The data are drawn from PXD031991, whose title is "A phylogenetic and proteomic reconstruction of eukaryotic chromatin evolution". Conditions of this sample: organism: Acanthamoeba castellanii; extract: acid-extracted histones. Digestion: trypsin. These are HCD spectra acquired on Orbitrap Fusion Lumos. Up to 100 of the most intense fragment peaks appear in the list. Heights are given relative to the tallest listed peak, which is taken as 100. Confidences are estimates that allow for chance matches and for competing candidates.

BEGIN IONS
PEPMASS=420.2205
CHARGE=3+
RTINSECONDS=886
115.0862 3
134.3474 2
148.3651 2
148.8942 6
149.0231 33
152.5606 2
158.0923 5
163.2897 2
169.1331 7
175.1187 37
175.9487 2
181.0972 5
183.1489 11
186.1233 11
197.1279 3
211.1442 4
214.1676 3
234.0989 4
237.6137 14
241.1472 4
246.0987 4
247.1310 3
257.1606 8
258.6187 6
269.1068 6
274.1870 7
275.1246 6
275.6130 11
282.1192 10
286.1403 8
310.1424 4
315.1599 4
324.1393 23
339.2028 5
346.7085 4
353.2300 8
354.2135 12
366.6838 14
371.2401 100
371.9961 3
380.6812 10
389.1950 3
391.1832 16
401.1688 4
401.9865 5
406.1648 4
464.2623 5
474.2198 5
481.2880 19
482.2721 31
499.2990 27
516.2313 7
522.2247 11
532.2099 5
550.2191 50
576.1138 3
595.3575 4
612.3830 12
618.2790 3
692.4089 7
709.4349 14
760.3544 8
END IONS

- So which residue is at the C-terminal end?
  Arginine (R)

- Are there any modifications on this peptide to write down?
  None.

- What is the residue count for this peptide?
  It contains 11 residues.

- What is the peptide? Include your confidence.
  GSHHMPLQPVR [99%]

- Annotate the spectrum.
  - 175.1187: y1
- 274.1870: y2
- 371.2401: y3
- 186.1233: y3²⁺
- 499.2990: y4
- 612.3830: y5
- 709.4349: y6
- 282.1192: b3
- 550.2191: b5
- 275.6130: b5²⁺
- 324.1393: b6²⁺
- 760.3544: b7
- 380.6812: b7²⁺
- 158.0923: y1-NH3
- 257.1606: y2-NH3
- 353.2300: y3-H2O
- 354.2135: y3-NH3
- 481.2880: y4-H2O
- 482.2721: y4-NH3
- 595.3575: y5-NH3
- 692.4089: y6-NH3
- 346.7085: y6-NH3²⁺
- 401.1688: b4-H2O
- 532.2099: b5-H2O
- 522.2247: a5
- 169.1331: int. PV-CO
- 183.1489: int. PL-CO
- 197.1279: int. PV
- 211.1442: int. PL
- 247.1310: int. HH-CO
- 269.1068: int. HM
- 275.1246: int. HH
- 339.2028: int. PLQ
- 406.1648: int. HHM

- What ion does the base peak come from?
  For m/z 371.2401, the assignment is y3: the last 3 residues (PVR), charge 1+.

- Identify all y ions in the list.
  y1, y2, y3, y4, y5 and y6.

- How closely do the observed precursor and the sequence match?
  Calculation gives m/z 420.2206, hence an error of -0.3 ppm.